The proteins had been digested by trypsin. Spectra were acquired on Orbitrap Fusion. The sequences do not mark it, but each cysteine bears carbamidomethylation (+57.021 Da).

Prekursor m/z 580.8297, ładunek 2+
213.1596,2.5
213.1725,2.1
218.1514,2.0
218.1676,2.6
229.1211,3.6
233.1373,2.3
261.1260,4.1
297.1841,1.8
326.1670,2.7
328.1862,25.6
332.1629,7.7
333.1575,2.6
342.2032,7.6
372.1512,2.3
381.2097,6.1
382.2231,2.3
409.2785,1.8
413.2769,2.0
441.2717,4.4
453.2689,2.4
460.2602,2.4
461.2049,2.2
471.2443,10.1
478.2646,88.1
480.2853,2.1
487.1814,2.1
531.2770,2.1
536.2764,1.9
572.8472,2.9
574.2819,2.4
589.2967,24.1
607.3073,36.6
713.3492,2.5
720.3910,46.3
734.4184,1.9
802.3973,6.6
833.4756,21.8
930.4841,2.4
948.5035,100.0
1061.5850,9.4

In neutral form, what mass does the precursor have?
1159.645 Da, calculated as (m/z − 1.00728) × 2.

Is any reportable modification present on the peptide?
No modification to report.

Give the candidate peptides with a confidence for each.
* VIDLIEPYAK: firm

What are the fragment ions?
y2 (218.15); y3 (381.21); y4 (478.26); y5 (607.31); y6 (720.39); y7 (833.48); y8 (948.50); y9 (1061.59); b2 (213.16); b3 (328.19); b4 (441.27); y5-H2O (589.30); y8-H2O (930.48); a4 (413.28); PYA internal (332.16); IDL internal (342.20); LIEP internal (453.27); EPYA internal (461.20); DLIE internal (471.24)

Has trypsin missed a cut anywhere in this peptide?
No.

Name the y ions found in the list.
y2, y3, y4, y5, y6, y7, y8 and y9.

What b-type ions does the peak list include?
b2, b3 and b4.